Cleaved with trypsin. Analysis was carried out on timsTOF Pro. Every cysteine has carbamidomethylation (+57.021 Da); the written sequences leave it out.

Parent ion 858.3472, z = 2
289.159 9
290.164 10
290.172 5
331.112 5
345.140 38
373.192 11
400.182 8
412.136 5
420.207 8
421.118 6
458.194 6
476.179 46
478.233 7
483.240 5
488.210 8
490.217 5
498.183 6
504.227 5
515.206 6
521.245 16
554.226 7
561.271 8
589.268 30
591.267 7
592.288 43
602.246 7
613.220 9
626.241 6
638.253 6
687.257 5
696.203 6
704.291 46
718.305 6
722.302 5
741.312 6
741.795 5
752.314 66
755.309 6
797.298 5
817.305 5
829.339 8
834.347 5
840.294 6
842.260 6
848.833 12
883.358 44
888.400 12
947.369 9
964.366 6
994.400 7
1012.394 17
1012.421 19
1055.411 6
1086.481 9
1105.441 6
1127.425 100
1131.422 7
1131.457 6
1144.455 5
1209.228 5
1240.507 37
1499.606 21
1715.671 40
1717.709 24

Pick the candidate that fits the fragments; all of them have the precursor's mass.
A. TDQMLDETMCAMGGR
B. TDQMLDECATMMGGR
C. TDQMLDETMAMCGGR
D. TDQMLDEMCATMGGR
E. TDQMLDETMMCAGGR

Result: D, TDQMLDEMCATMGGR. Number of matched b and y ions: 11 for A, 11 for B, 10 for C, 15 for D and 10 for E.

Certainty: 0.99
Annotation:
mz,ion
289.159,y3
420.207,y4
521.245,y5
592.288,y6
752.314,y7
883.358,y8
1012.394,y9
1127.425,y10
1240.507,y11
1499.606,y13
345.140,b3
476.179,b4
589.268,b5
704.291,b6
964.366,b8
504.227,y5-NH3
994.400,y9-H2O
498.183,y9-NH3^2
741.312,y13-H2O^2
741.795,y13-NH3^2
687.257,b6-NH3
561.271,a5
1715.671,precursor
373.192,int. QML
421.118,int. EMC